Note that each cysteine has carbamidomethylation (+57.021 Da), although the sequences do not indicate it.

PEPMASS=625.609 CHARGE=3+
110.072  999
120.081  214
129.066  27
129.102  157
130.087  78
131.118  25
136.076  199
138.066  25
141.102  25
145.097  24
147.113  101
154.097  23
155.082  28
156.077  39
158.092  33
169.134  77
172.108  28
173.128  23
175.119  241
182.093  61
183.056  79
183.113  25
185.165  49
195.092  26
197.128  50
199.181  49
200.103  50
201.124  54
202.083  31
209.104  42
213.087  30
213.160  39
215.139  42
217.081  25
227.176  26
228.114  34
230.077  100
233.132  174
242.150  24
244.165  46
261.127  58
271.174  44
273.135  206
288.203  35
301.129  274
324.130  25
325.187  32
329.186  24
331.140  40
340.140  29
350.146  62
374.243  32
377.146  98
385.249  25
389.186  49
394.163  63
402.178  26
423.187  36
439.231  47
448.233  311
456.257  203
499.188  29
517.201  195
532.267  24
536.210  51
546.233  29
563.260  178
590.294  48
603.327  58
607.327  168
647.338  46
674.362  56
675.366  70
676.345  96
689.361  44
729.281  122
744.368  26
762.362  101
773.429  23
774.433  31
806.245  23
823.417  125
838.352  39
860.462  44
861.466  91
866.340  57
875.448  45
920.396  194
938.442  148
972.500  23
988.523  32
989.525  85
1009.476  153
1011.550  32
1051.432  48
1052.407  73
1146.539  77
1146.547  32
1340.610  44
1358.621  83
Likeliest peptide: HYTDPDHADFLN[+0.9840]CIR
Confidence: almost certain, 99%
Elemental formula: C81H115N23O27S
Calculated monoisotopic mass: 1873.8053 Da
Matched intensity: 53%
Cleavages seen: 12 of 14
Observed mass: 1873.805 Da
Order not shown by the fragments: H1-Y2, P5-D6
Explained peaks:
110.072,imm H
120.081,imm F
136.076,imm Y
158.092,y1-NH3
175.119,y1
209.104,int. HA
213.087,int. DP
217.081,int. TD
271.174,y2-NH3
273.135,a2
288.203,y2
301.129,b2
324.130,int. DHA
350.146,int. PDH
402.178,b3
448.233,y3
499.188,b4-H2O
517.201,b4
536.210,int. PDHAD
546.233,y4-NH3
563.260,y4
676.345,y5
729.281,b6
823.417,y6
838.352,a7
866.340,b7
938.442,y7
1009.476,y8
1052.407,b9
1146.539,y9
1340.610,y11-H2O
1358.621,y11

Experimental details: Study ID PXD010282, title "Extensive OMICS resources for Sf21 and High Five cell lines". Organisms in this study: Spodoptera frugiperda and Trichoplusia ni. The sample: strain: Sf21; material: cells; extract: tryptic peptides, high pH reversed-phase prefractionated; method: MaxQuant Andromeda peak list, HCD FTMS. Proteins were cut into peptides with trypsin. Where isotope peaks gave a fragment's charge, it was converted to its singly charged m/z.